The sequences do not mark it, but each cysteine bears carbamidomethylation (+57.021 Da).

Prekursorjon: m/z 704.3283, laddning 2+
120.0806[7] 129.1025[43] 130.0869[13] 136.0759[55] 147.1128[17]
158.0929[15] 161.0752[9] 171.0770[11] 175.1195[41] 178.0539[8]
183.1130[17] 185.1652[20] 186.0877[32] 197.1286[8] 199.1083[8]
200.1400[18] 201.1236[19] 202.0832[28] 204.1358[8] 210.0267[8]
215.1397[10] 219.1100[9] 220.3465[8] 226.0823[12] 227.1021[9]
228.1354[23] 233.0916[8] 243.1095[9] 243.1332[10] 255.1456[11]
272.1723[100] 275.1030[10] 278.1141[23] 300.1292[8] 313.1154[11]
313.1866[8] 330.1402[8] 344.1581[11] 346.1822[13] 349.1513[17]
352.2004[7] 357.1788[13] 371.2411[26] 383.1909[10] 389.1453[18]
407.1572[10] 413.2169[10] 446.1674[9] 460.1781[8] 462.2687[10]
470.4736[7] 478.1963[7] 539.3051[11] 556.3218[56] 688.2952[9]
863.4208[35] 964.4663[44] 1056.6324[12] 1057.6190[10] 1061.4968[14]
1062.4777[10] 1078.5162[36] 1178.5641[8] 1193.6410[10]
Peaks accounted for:
- 175.1195: y1
- 272.1723: y2
- 371.2411: y3
- 556.3218: y5
- 352.2004: y6++
- 863.4208: y7
- 964.4663: y8
- 1078.5162: y9
- 202.0832: b2
- 330.1402: b3
- 158.0929: y1-NH3
- 255.1456: y2-NH3
- 1061.4968: y9-NH3
- 313.1154: b3-NH3
- 186.0877: int. GQ
- 197.1286: int. VP
- 200.1400: int. QV-CO
- 228.1354: int. QV
- 243.1095: int. NQ
- 344.1581: int. QNT
- 120.0806: imm(F)
Top hit: SNQNTCFGQVPR 99%
Calculated monoisotopic mass: 1406.6361 Da; Precursor mass error: +4.2 ppm; Matched intensity: 50%; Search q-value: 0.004

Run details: Proteolytic enzyme: trypsin. The spectra come from Q Exactive, and fragmentation was by HCD.